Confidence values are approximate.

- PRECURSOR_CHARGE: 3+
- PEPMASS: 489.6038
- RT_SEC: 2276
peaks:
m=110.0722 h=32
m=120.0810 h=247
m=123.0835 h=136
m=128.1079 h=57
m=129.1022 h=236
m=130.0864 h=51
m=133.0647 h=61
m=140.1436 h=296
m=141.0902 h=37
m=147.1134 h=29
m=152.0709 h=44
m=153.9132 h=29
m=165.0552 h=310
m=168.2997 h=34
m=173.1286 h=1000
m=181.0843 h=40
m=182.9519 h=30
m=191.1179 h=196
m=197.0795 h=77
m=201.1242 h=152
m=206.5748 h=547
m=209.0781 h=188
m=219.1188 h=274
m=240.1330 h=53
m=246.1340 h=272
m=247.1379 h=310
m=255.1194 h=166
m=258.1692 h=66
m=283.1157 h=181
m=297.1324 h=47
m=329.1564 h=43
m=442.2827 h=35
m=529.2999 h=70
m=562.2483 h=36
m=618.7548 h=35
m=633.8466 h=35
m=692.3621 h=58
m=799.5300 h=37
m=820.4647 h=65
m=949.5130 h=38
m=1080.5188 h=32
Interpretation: SIAFVEKVEGM(+15.99)LK (high)
Modified residues: oxidation on M11
Molecular formula: C66H111N15O20S
Calculated mass: 1465.7851 Da
Cleavages seen: 5 of 12
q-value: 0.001
Protein's organism: Pyrococcus furiosus
Measured neutral mass: 1465.790 Da
Annotated peaks: imm(F) (120.0810), y1-H2O (129.1022), y1-NH3 (130.0864), y1 (147.1134), a2 (173.1286), b2 (201.1242), y5-CH4SO (529.2999), y11(2+) (633.8466), y6 (692.3621), y7 (820.4647), y8 (949.5130)

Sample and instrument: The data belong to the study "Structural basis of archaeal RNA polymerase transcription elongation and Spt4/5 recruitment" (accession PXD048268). Origin (species): Pyrococcus furiosus. Conditions of this sample: strain: HisOnly; material: His-tag affinity eluate from cell lysate; genotype: plasmid expressing 6xHis-tag only; treatment: pulldown bait: His-tag only (control); time: 12 hours growth; medium: half-strength SME with yeast extract, peptone, pyruvate; setting: 95 °C, anaerobic. The proteins underwent trypsin digestion. The peptides were measured on Q Exactive HF.